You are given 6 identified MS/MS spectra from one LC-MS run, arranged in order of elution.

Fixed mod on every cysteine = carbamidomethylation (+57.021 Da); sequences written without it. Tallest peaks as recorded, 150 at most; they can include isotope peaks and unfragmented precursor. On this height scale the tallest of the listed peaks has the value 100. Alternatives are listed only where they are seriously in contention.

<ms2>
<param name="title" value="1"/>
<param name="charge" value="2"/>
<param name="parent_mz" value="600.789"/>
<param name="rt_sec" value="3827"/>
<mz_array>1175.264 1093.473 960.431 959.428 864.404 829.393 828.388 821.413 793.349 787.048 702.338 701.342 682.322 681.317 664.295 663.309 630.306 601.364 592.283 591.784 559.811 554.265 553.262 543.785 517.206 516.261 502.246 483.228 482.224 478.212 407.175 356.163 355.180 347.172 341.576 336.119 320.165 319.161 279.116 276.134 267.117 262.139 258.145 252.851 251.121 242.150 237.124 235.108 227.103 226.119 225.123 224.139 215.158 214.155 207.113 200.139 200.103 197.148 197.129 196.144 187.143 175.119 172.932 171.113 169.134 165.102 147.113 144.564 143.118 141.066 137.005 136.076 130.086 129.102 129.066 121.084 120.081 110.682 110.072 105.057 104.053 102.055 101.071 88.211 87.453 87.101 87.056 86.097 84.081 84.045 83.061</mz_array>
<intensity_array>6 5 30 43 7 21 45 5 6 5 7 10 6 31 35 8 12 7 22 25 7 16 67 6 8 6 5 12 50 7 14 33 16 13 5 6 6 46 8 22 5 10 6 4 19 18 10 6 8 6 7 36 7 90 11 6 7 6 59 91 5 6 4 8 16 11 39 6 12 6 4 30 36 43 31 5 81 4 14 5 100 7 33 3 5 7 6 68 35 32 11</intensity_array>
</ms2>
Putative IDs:
* QIMFQAYGDK (prob. 0.99)
Cleavages seen: 8 of 9
Source protein: acetyl-CoA carboxylase (acaca, A0A8C4HG19)
Organism: Dicentrarchus labrax
Order not shown by the fragments: Q1-I2
Annotated peaks: 147.113 = y1 +K; 262.139 = y2 +D; 319.161 = y3 +G; 482.224 = y4 +Y; 553.262 = y5 +A; 681.317 = y6 +Q; 828.388 = y7 +F; 959.428 = y8 +M; 242.150 = b2 +QI; 129.102 = y1-H2O; 130.086 = y1-NH3; 663.309 = y6-H2O; 664.295 = y6-NH3; 224.139 = b2-H2O; 225.123 = b2-NH3; 355.180 = b3-H2O; 356.163 = b3-NH3; 502.246 = b4-H2O; 630.306 = b5-H2O; 701.342 = b6-H2O; 864.404 = b7-H2O; 101.071 = a1; 214.155 = a2; 591.784 = p-H2O^2; 200.103 = internal QA; 207.113 = internal AY-CO; 235.108 = internal AY; 251.121 = internal MF-CO; 276.134 = internal FQ; 279.116 = internal MF; 336.119 = internal YGD; 347.172 = internal FQA; 407.175 = internal MFQ; 478.212 = internal MFQA; 84.045 = Imm-Q-NH3; 84.081 = Imm-K-NH3; 86.097 = Imm-L/I; 104.053 = Imm-M; 120.081 = Imm-F; 136.076 = Imm-Y; 87.101 = Imm-L/I 13C; 105.057 = Imm-M 13C; 121.084 = Imm-F 13C; 215.158 = a2 13C; 320.165 = y3 13C; 483.228 = y4 13C; 554.265 = y5 13C; 592.283 = p-H2O^2 13C; 682.322 = y6 13C; 829.393 = y7 13C; 960.431 = y8 13C

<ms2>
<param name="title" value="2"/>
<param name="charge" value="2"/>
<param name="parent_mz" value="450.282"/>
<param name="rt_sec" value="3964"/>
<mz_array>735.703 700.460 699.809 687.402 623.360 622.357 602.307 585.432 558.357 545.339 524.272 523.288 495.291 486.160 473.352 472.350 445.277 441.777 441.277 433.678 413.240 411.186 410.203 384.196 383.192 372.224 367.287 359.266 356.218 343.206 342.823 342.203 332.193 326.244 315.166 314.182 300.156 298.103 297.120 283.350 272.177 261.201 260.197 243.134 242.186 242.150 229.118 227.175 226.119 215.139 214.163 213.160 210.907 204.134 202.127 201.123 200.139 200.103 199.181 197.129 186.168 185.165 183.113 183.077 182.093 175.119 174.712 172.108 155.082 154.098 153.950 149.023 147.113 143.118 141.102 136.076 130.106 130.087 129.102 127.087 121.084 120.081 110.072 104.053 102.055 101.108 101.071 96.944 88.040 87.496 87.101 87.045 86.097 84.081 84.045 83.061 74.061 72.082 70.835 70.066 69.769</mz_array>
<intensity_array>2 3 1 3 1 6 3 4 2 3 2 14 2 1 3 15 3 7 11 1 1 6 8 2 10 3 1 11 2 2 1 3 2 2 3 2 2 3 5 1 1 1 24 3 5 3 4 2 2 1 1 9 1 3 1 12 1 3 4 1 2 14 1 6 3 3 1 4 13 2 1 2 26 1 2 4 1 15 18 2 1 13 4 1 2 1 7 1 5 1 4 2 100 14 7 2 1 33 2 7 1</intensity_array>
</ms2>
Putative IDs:
* VLEILQGK (prob. 0.90)
Cleavages seen: 6 of 7
Order not shown by the fragments: V1-L2
Annotated peaks: 147.113 = y1 +K; 204.134 = y2 +G; 332.193 = y3 +Q; 445.277 = y4 +L; 558.357 = y5 +I; 687.402 = y6 +E; 213.160 = b2 +VL; 342.203 = b3 +E; 129.102 = y1-H2O; 130.087 = y1-NH3; 314.182 = y3-H2O; 315.166 = y3-NH3; 185.165 = a2; 441.277 = p-H2O^2; 199.181 = internal IL-CO; 215.139 = internal LE-CO; 227.175 = internal IL; 242.150 = internal LQ; 243.134 = internal LE; 356.218 = internal LEI; 72.082 = Imm-V; 84.045 = Imm-E-H2O; 84.081 = Imm-K-NH3; 86.097 = Imm-L/I; 101.071 = Imm-Q; 101.108 = Imm-K; 102.055 = Imm-E; 87.101 = Imm-L/I 13C; 130.106 = y1-H2O 13C; 186.168 = a2 13C; 214.163 = b2 13C; 441.777 = p-H2O^2 13C
Likely interfering peptide: QADILVLK, charge 2, m/z 450.28; its peaks: 200.103 = b2; 260.197 = y2; 359.266 = y3; 472.350 = y4; 585.432 = y5; 700.460 = y6

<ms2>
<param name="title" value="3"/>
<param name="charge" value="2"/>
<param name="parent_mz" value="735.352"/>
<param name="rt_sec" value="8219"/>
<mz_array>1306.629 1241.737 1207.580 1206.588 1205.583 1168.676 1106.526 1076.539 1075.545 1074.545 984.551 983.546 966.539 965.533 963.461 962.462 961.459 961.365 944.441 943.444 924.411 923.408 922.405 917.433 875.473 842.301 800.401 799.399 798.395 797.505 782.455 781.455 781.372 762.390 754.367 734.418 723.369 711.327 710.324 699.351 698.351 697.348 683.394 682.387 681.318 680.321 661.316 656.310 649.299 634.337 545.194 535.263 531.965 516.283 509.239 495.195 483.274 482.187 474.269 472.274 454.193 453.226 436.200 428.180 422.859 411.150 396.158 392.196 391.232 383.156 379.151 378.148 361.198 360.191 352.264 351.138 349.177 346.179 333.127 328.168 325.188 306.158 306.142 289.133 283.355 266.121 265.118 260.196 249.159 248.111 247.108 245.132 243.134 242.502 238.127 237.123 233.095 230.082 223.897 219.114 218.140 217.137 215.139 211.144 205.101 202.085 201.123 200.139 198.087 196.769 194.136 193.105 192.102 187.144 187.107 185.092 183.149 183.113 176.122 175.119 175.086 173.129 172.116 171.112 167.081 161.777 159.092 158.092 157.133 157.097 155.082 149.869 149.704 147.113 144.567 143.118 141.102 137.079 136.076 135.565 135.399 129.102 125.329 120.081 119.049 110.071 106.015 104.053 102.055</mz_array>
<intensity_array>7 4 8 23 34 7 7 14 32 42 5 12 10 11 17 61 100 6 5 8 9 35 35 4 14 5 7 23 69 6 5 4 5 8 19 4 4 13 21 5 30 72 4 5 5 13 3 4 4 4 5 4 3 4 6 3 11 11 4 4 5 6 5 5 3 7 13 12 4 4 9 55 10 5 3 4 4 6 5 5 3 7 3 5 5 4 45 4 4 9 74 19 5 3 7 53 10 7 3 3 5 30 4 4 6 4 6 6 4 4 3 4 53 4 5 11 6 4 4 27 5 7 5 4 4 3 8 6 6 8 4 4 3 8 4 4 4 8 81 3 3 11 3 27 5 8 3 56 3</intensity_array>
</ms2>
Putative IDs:
* YTMLYTPFFMR (prob. 0.99)
Cleavages seen: 9 of 10
Source protein: Serine--tRNA ligase, cytoplasmic (sars1, A0A8P4GMJ5)
Organism: Dicentrarchus labrax
Order not shown by the fragments: P7-F8
Annotated peaks: 175.119 = y1 +R; 306.158 = y2 +M; 453.226 = y3 +F; 697.348 = y5 +PF; 349.177 = y5^2; 798.395 = y6 +T; 961.459 = y7 +Y; 1074.545 = y8 +L; 1205.583 = y9 +M; 1306.629 = y10 +T; 265.118 = b2 +YT; 396.158 = b3 +M; 509.239 = b4 +L; 158.092 = y1-NH3; 289.133 = y2-NH3; 436.200 = y3-NH3; 680.321 = y5-NH3; 781.372 = y6-NH3; 943.444 = y7-H2O; 247.108 = b2-H2O; 378.148 = b3-H2O; 237.123 = a2; 205.101 = internal TM-CO; 217.137 = internal ML-CO; 233.095 = internal TM; 245.132 = internal ML; 328.168 = internal TML-H2O; 346.179 = internal TML; 392.196 = internal PFF; 104.053 = Imm-M; 120.081 = Imm-F; 136.076 = Imm-Y; 137.079 = Imm-Y 13C; 176.122 = y1 13C; 218.140 = internal ML-CO 13C; 238.127 = a2 13C; 248.111 = b2-H2O 13C; 266.121 = b2 13C; 379.151 = b3-H2O 13C; 681.318 = y5-NH3 13C; 698.351 = y5 13C; 699.351 = y5 13C2; 799.399 = y6 13C; 800.401 = y6 13C2; 944.441 = y7-H2O 13C; 962.462 = y7 13C; 963.461 = y7 13C2; 1075.545 = y8 13C; 1206.588 = y9 13C

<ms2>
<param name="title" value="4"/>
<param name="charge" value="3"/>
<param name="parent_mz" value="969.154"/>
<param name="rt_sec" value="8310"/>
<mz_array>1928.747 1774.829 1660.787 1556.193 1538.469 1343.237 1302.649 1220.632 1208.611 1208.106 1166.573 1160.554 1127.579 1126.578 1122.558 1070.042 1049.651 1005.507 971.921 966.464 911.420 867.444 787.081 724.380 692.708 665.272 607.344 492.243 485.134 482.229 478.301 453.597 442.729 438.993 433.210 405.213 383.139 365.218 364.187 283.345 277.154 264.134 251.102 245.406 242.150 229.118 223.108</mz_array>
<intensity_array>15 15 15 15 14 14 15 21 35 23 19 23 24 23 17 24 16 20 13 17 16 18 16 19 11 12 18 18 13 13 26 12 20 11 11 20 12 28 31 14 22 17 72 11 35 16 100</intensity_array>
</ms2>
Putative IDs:
* SYLQYLEYLNQNRPAPNAYELFAK (prob. 0.90)
Cleavages seen: 7 of 23
Source protein: Protein arginine N-methyltransferase 5 (prmt5, A0A8P4FVG2)
Organism: Dicentrarchus labrax
Order not shown by the fragments: S1-Y2, Y5-R13, P14-Y19, F22-K24
Annotated peaks: 365.218 = y3 +FAK; 478.301 = y4 +L; 607.344 = y5 +E; 1220.632 = y11; 251.102 = b2 +SY; 364.187 = b3 +L; 492.243 = b4 +Q; 223.108 = a2; 405.213 = internal YLQ

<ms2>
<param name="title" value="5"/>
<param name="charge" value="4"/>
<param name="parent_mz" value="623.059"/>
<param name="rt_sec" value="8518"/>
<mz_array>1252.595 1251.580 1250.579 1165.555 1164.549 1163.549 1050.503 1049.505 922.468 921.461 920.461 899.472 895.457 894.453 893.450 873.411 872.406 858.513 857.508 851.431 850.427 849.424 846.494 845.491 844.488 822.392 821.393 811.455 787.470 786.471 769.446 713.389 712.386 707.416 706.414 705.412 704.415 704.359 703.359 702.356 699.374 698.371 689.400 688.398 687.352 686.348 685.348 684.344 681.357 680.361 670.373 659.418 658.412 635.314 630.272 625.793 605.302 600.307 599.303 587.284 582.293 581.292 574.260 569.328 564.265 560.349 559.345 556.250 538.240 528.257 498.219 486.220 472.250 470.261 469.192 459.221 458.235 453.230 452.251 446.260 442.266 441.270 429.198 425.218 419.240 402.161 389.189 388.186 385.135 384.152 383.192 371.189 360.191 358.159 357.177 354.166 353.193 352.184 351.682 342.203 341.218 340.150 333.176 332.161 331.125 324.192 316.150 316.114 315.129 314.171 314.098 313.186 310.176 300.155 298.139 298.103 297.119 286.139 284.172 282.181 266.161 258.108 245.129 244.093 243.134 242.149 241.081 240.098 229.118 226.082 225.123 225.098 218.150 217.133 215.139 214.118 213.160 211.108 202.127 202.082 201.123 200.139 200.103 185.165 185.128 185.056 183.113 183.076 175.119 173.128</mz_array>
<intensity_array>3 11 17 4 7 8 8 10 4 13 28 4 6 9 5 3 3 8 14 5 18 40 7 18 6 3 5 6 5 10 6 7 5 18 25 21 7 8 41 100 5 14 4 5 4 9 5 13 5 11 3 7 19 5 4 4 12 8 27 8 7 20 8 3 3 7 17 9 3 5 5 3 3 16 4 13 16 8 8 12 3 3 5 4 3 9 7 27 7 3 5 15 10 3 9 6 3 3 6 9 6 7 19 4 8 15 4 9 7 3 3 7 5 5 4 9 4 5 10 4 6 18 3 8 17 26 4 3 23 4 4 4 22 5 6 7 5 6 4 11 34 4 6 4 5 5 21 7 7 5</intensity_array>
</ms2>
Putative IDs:
* EVLQEVLEADLSNEAFPFSSHK (prob. 0.99)
Cleavages seen: 15 of 21
Source protein: Sarcosine dehydrogenase, mitochondrial (sardh, A0A8C4NZ72)
Organism: Dicentrarchus labrax
Order not shown by the fragments: E1-V2, E8-L11, H21-K22
Annotated peaks: 284.172 = y2 +HK; 458.235 = y4 +SS; 605.302 = y5 +F; 702.356 = y6 +P; 351.682 = y6^2; 849.424 = y7 +F; 425.218 = y7^2; 920.461 = y8 +A; 1049.505 = y9 +E; 1163.549 = y10 +N; 1250.579 = y11 +S; 625.793 = y11^2; 229.118 = b2 +EV; 342.203 = b3 +L; 470.261 = b4 +Q; 599.303 = b5 +E; 698.371 = b6 +V; 811.455 = b7 +L; 266.161 = y2-H2O; 353.193 = y3-H2O; 684.344 = y6-H2O; 211.108 = b2-H2O; 324.192 = b3-H2O; 452.251 = b4-H2O; 453.230 = b4-NH3; 581.292 = b5-H2O; 680.361 = b6-H2O; 201.123 = a2; 442.266 = a4; 670.373 = a6; 185.165 = internal VL-CO; 202.082 = internal SN; 213.160 = internal VL; 215.139 = internal LE-CO; 217.133 = internal FP-CO; 225.098 = internal SH; 225.123 = internal LE-H2O; 226.082 = internal NE-H2O; 240.098 = internal QE-H2O; 242.149 = internal LQ; 243.134 = internal LE; 244.093 = internal NE; 245.129 = internal FP; 258.108 = internal QE; 297.119 = internal NEA-H2O; 298.103 = internal EAD-H2O; 298.139 = internal DLS-H2O; 300.155 = internal ADL; 314.171 = internal LEA; 315.129 = internal NEA; 316.114 = internal EAD; 316.150 = internal DLS; 331.125 = internal SNE; 332.161 = internal PFS; 341.218 = internal VLQ; 357.177 = internal QEV; 371.189 = internal LQE; 402.161 = internal SNEA; 429.198 = internal LEAD; 556.250 = internal PFSSH; 202.127 = a2 13C; 352.184 = y6^2 13C; 582.293 = b5-H2O 13C; 600.307 = b5 13C; 685.348 = y6-H2O 13C; 699.374 = b6 13C; 703.359 = y6 13C; 704.359 = y6 13C2; 850.427 = y7 13C; 851.431 = y7 13C2; 921.461 = y8 13C; 922.468 = y8 13C2; 1050.503 = y9 13C; 1164.549 = y10 13C; 1165.555 = y10 13C2; 1251.580 = y11 13C

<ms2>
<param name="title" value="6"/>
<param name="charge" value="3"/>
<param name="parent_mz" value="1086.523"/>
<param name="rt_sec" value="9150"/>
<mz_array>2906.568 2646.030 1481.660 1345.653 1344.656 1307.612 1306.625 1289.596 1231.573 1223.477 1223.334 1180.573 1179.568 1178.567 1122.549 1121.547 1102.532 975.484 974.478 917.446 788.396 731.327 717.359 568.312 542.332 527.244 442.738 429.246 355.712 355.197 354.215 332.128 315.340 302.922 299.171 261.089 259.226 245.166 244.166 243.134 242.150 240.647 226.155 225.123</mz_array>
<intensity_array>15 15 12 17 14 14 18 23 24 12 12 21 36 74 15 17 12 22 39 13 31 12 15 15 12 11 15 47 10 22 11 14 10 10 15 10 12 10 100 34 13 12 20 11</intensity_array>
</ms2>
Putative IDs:
* EIFPVMAEEGQLYAMELQGFWMDIGQPK (prob. 0.90)
Cleavages seen: 13 of 27
Source protein: mannose-1-phosphate guanylyltransferase (gmppb, A0A8C4GGE3)
Organism: Dicentrarchus labrax
Order not shown by the fragments: E1-I2, F3-M6, E9-Q11, Y13-L17, W21-D23, G25-Q26, P27-K28
Annotated peaks: 244.166 = y2 +PK; 429.246 = y4 +GQ; 542.332 = y5 +I; 974.478 = y8 +WMD; 1121.547 = y9 +F; 1178.567 = y10 +G; 1306.625 = y11 +Q; 243.134 = b2 +EI; 717.359 = b6; 788.396 = b7 +A; 917.446 = b8 +E; 1231.573 = b11 +EGQ; 1344.656 = b12 +L; 226.155 = y2-H2O; 354.215 = y3-H2O; 355.197 = y3-NH3; 1289.596 = y11-NH3; 225.123 = b2-H2O; 568.312 = b5-H2O; 242.150 = internal QL; 261.089 = internal ME; 299.171 = internal GQL; 332.128 = internal MAE; 975.484 = y8 13C; 1122.549 = y9 13C; 1179.568 = y10 13C; 1180.573 = y10 13C2; 1345.653 = b12 13C

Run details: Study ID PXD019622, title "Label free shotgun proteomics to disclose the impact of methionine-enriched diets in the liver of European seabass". In terms of species, the sample is from Dicentrarchus labrax. The sample: material: liver; time: 85 days of feeding. Proteolytic enzyme: trypsin. Spectra from Q Exactive.